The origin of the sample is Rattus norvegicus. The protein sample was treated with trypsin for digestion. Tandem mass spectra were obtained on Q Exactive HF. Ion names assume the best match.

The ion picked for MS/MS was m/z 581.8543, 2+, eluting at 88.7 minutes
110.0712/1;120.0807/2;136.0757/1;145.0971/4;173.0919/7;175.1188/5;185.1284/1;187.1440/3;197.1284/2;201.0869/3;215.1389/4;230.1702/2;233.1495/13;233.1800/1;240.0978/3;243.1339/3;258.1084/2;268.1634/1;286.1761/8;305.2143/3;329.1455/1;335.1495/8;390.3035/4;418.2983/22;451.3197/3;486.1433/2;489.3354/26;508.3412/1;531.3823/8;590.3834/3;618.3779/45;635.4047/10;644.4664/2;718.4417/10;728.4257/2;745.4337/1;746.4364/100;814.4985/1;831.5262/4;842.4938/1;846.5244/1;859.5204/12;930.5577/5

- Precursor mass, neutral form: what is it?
  1161.694 Da = 2 × (m/z − 1.00728).

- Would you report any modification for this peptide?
  Yes. Modification entry: a TMTpro tag on the N-terminus.

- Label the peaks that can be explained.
  internal AT-CO 145.0971, internal AT 173.0919, internal IA 185.1284, internal AE 201.0869, y2-H2O 215.1389, y2 233.1495, internal EQ-H2O 240.0978, internal EQ 258.1084, y3-H2O 286.1761, whole tag 305.2143, internal AEQ 329.1455, a1 390.3035, b1 418.2983, b2 489.3354, a3 590.3834, b3 618.3779, a4 718.4417, b4-H2O 728.4257, b4 746.4364, a5 831.5262, b5-NH3 842.4938, b5 859.5204, b6 930.5577

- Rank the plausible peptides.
  [+304.2071]-LAEQIATL (0.99)